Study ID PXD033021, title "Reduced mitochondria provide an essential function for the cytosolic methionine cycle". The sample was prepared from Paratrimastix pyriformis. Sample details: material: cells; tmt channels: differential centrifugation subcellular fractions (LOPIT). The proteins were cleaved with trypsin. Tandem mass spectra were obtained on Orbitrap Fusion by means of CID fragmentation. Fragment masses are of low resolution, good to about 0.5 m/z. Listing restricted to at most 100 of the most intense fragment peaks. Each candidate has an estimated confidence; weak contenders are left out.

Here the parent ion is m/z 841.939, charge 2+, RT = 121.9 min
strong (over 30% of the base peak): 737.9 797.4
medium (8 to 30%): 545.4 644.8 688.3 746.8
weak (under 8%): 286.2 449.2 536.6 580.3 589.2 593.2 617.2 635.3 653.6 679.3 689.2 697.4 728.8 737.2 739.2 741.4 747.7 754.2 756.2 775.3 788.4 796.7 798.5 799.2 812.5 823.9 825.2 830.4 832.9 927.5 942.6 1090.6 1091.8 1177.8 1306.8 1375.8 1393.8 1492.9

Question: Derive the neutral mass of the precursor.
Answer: Result 1681.863 Da; calc: (m/z − 1.00728) × 2.

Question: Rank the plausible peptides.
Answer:
1) [+229.1629]-ISDPVVSYSESVTA, probability 0.99

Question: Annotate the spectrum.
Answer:
- b3, 545.4
- b5, 741.4
- a6, 812.5
- parent-H2O^2, 832.9
- b7, 927.5
- b8, 1090.6
- b10, 1306.8
- b11-H2O, 1375.8

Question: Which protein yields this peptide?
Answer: Elongation factor 2 (PAPYR_8680, A0ABQ8UCI6), residues 616 to 629 (not unique: other genes encoding it, 1).

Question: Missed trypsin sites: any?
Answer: None.

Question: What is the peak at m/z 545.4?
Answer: m/z: 545.4 | Ion: b3 | Description: the first 3 residues (ISD), charge 1+

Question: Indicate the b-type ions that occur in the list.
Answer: b3, b5, b7, b8 and b10.